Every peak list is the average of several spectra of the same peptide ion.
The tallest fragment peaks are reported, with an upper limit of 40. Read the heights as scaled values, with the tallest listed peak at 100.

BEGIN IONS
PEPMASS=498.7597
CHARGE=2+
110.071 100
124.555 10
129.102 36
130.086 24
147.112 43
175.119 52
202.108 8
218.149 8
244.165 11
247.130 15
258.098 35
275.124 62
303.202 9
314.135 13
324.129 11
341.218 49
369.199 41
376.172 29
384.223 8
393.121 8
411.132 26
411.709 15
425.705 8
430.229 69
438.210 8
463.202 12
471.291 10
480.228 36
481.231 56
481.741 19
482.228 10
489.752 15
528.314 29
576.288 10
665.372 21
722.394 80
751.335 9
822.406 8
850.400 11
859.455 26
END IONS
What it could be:
#1 HHGHGPAGVK	0.99
Modified residues: none
Calculated mass: 995.5049 Da
Matched intensity: 59%
Backbone bonds with an ion: 8 of 9
Source protein: Multifunctional CCA protein (cca, P06961)
Location: 270-279
Fragment annotation:
H immonium 110.07
y1-H2O 129.10
y1-NH3 130.09
y1 147.11
a2 247.13
b2 275.12
y3 303.20
b3-H2O 314.14
b8^2 376.17
b9^2 425.71
y9^2 430.23
y5 471.29
precursor-H2O^2 489.75
y6 528.31
y7 665.37
y8 722.39
b8 751.34
a9 822.41
b9 850.40
y9 859.46

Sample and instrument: Biological source: Escherichia coli. Precursor fragmentation: HCD.